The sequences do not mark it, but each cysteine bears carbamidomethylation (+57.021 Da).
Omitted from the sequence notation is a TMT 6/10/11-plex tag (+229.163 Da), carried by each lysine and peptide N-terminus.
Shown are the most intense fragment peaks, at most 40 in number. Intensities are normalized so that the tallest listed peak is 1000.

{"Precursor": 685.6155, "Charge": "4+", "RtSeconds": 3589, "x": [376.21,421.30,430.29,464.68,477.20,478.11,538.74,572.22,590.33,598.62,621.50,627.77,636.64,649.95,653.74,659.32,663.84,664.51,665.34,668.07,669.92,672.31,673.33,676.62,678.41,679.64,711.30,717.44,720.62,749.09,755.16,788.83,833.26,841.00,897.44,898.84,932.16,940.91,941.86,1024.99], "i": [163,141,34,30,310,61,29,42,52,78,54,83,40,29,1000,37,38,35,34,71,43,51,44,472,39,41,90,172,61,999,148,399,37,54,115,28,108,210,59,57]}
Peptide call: EDLVCSAALHNPQESPATLTK
Posterior probability: 0.90
Share of listed intensity explained: 21%
Backbone bonds with an ion: 6 of 20
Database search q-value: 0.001
Protein match: Reticulon-4 (Rtn4, Q99P72)
Residues: 315-335
Species: Mus musculus
Observed mass: 2738.433 Da
Order taken from the database: E1-E14, P16-A17
What each peak is: y1 (376.21), y6++ (430.29), y2 (477.20), y2 13C (478.11), y3 (590.33), b11-H2O++ (711.30), b14++ (897.44), b15-H2O++ (932.16), b15++ (940.91), b17++ (1024.99)

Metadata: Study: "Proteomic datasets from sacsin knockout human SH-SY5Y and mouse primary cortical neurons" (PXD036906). The analysed material came from Mus musculus. The proteins had been digested by trypsin. Which fragmentation method? CID. The fragment scans are low resolution (about ±0.5 m/z).